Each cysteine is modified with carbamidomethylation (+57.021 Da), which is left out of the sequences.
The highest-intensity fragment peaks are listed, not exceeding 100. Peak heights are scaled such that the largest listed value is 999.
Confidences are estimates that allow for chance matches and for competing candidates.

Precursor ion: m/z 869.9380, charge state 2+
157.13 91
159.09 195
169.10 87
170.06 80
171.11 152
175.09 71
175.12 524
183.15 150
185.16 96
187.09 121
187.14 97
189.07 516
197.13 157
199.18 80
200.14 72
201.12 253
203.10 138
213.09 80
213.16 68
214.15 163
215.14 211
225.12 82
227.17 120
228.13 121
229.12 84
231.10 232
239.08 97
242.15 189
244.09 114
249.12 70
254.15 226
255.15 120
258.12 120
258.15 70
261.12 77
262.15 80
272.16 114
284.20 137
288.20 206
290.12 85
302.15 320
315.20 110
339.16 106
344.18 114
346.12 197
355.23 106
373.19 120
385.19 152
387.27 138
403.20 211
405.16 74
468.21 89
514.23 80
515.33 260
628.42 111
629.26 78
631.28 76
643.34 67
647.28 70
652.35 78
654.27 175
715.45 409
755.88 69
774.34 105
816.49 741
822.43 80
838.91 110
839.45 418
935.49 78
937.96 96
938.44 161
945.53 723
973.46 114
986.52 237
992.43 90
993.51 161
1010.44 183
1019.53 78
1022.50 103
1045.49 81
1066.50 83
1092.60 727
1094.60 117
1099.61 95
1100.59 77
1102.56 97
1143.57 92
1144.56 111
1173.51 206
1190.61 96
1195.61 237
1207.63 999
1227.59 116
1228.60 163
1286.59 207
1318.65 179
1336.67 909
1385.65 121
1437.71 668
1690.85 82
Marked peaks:
175.12	y1
288.20	y2
387.27	y3
515.33	y4
628.42	y5
715.45	y6
816.49	y7
945.53	y8
1092.60	y9
1207.63	y10
1336.67	y11
1437.71	y12
189.07	b2
302.15	b3
403.20	b4
647.28	b6
1190.61	y10-NH3
1318.65	y11-H2O
385.19	b4-H2O
514.23	b5-H2O
629.26	b6-H2O
171.11	internal GL
185.16	internal VL-CO
187.14	internal LT-CO
197.13	internal LT-H2O
200.14	internal QV-CO
201.12	internal SL
203.10	internal TE-CO
213.09	internal TE-H2O
213.16	internal VL
214.15	internal LQ-CO
215.14	internal LT
228.13	internal QV
231.10	internal TE
242.15	internal LQ
344.18	internal LTE
346.12	internal TED
Putative IDs:
  MGLTEDFETSLQVLR: 99%
Mods: none | Calculated monoisotopic mass: 1737.8607 Da | Matched intensity: 58% | Cleavages seen: 13 of 14 | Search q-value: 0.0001

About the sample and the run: The sample was prepared from Nicotiana benthamiana. Sample conditions: material: leaf; treatment: biotin labelling; time: 2 h; extract: streptavidin enrichment of biotinylated proteins. Digestion: trypsin. The mass spectrometer used was Q Exactive, with HCD as the fragmentation method.